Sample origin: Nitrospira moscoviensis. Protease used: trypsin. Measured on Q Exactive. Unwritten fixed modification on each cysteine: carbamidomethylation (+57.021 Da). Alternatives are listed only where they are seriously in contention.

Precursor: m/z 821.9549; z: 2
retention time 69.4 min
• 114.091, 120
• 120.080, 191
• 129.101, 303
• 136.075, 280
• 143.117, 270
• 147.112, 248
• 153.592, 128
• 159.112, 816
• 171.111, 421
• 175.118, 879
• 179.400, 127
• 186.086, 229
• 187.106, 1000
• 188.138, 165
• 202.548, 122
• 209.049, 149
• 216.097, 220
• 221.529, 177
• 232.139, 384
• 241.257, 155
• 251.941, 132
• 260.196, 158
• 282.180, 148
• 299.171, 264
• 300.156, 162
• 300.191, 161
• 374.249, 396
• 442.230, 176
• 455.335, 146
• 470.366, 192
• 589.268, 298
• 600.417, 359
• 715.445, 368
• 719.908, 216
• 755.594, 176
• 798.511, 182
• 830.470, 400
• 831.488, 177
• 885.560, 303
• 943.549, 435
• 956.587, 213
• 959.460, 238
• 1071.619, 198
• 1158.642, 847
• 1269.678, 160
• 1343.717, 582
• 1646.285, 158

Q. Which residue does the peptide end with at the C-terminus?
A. It is arginine (R).

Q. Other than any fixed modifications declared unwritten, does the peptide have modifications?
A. No modification to report.

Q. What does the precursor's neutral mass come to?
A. 1641.895 Da = 2 × (m/z − 1.00728).

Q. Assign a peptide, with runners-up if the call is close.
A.
#1 SVLGQSQLDDLLAKR (confidence 99%)

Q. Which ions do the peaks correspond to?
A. 143.117 -> internal-LG-CO, 159.112 -> a2, 171.111 -> internal-LG, 175.118 -> y1, 186.086 -> internal-GQ, 187.106 -> b2, 216.097 -> internal-QS, 282.180 -> b3-H2O, 299.171 -> internal-LGQ, 300.191 -> b3, 374.249 -> y3, 600.417 -> y5, 715.445 -> y6, 719.908 -> y13-H2O(2+), 830.470 -> y7, 943.549 -> y8, 1071.619 -> y9, 1158.642 -> y10, 1269.678 -> b12, 1343.717 -> y12

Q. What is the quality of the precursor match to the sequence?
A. Calc. m/z 821.9598, error -5.9 ppm.

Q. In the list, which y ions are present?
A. y1, y3, y5, y6, y7, y8, y9, y10 and y12.

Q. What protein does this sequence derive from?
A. Protein QmcA (NITMOv2_0375, A0A0K2G754), residues 121 to 135.